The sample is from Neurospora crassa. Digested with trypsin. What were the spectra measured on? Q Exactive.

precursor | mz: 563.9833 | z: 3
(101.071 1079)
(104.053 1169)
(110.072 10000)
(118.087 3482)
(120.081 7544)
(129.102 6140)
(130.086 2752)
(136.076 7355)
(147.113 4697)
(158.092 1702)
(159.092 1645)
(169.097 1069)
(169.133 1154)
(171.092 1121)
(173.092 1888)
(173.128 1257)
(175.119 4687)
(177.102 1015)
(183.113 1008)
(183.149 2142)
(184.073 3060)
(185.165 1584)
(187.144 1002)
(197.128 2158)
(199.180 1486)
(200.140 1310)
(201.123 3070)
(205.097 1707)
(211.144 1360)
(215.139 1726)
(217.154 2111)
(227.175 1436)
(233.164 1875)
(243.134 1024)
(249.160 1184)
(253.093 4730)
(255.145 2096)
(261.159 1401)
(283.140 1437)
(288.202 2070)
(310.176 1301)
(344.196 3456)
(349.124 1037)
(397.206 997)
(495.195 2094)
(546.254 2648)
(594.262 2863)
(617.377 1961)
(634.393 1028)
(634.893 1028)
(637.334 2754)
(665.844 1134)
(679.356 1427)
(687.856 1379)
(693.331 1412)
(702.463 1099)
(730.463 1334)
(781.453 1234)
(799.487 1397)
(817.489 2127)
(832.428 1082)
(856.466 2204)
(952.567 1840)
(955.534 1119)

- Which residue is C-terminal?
  Valine [V].

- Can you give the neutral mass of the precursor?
  1688.928 Da, calculated as (m/z − 1.00728) × 3.

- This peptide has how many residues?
  Peptide length = 16 residues.

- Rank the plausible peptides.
  HDNGAVVPLRVDTVVV
Conf.: near certain
Close rivals: none

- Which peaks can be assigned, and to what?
  immonium H at 110.07, b2 at 253.09, y1 at 118.09, b3++ at 184.07, b6 at 594.26, b12++ at 637.33, y2 at 217.15, b5 at 495.20, b13-NH3++ at 679.36, b7 at 693.33, b13++ at 687.86, b3-H2O at 349.12

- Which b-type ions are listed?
  b2, b3, b5, b6, b7, b12 and b13.

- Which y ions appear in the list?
  y1 and y2.

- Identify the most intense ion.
  At m/z 110.072: immonium H, corresponding to the immonium ion of histidine.